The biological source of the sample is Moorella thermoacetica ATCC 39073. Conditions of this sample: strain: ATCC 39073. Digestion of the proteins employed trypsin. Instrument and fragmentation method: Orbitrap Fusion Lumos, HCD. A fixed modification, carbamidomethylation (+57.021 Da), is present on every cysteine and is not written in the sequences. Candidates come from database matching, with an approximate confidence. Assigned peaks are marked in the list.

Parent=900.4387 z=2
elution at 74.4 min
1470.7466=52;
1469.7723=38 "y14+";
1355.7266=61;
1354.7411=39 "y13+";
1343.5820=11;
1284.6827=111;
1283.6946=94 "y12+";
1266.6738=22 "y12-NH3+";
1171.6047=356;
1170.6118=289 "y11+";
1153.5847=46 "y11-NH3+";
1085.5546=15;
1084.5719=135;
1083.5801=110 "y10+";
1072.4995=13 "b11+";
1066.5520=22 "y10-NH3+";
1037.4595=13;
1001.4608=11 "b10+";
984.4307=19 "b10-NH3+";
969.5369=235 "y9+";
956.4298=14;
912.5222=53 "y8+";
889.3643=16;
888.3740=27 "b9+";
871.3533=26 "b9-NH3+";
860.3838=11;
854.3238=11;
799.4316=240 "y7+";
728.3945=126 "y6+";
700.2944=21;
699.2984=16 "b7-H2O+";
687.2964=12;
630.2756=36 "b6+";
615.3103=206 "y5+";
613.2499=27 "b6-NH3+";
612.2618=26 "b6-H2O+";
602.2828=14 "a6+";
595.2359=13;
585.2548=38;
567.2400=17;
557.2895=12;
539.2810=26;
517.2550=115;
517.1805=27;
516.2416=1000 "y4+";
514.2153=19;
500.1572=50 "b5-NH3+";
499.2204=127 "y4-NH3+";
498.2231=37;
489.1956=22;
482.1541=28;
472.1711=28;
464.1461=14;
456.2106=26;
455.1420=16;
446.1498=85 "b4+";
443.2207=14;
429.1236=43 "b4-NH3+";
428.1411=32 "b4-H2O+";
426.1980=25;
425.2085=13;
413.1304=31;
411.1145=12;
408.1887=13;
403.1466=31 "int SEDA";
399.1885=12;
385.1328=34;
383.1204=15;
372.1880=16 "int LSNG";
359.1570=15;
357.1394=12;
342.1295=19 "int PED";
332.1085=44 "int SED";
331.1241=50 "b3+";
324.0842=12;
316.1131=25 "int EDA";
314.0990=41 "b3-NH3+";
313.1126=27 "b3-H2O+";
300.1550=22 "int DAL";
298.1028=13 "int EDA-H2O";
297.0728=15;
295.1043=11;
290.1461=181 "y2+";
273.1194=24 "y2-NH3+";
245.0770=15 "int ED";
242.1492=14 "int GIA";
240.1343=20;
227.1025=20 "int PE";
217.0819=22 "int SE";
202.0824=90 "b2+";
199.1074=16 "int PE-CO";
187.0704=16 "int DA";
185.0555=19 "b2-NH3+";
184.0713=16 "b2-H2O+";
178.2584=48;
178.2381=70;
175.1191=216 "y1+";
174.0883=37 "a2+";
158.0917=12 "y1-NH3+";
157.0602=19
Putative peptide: NSEDALSNGIALVPEDR
Estimated probability: 0.90
Modified residues: none
Molecular formula: C74H122N22O30
Mass error: -3.8 ppm
Matched intensity: 71%
Protein: Xylose import ATP-binding protein XylG (xylG, Q2RGX2)
Protein positions: 331-347
Organism: Moorella thermoacetica
Observed mass: 1798.863 Da